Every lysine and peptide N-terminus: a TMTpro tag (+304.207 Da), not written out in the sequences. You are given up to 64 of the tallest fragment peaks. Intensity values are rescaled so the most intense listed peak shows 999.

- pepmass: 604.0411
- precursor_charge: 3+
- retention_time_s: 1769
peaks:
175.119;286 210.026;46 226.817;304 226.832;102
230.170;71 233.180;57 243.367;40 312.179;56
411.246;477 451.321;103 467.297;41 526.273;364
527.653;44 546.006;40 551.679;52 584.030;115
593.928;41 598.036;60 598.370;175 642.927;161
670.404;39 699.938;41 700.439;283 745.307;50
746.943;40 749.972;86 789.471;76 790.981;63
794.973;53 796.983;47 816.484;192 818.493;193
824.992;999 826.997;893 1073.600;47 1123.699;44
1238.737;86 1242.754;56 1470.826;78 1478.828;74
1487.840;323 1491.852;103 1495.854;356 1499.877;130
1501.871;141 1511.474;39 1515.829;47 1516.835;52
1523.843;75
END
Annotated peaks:
m/z 175.119: y1
m/z 312.179: y2
m/z 411.246: y3
m/z 526.273: y4
m/z 1073.600: y6
m/z 642.927: b3^2
m/z 700.439: b4^2
m/z 749.972: b5^2
m/z 598.036: precursor-H2O^3
m/z 598.370: precursor-NH3^3
Top hit: KKDDVHR
Chance of being right: 0.99
Calculated mass: 1809.1043 Da
Mass error: -1.5 ppm
Explained intensity: 27%
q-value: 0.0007
Protein: Small ribosomal subunit protein uS7 (rpsG, Q6MJ12)
Taxon: Bdellovibrio bacteriovorus
Precursor neutral mass: 1809.101 Da
Order not fixed by the main ion series: K2-D3

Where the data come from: The sample material stems from Bdellovibrio bacteriovorus HD100. Recorded for this sample: strain: HD100 and K-12 MG1655; material: cell pellet; genotype: wild type; medium: Ca/HEPES buffer. For digestion, trypsin was used. Acquisition was done on Orbitrap Fusion Lumos.